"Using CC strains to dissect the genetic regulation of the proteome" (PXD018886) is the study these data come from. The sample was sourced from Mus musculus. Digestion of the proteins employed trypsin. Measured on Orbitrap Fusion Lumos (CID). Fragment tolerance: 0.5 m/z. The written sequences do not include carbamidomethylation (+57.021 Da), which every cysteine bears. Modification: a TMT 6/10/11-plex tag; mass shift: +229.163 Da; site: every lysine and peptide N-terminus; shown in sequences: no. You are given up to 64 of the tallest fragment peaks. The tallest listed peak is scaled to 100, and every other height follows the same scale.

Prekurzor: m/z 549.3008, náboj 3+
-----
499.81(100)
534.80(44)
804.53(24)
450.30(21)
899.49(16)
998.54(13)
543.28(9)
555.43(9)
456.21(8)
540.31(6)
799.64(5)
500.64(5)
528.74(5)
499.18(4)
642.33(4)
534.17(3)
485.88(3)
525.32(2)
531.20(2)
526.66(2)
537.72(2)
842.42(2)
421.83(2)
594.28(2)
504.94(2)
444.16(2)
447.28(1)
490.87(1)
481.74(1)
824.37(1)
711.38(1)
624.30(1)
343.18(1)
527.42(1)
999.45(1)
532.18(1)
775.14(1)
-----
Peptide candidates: {"LGVM(+15.99)TYSDTGK": 0.55, "something else": 0.45}
Precursor neutral mass: 1644.881 Da
Peak identities:
450.30 y6++
534.80 y3
543.28 prec-H2O+++
899.49 y6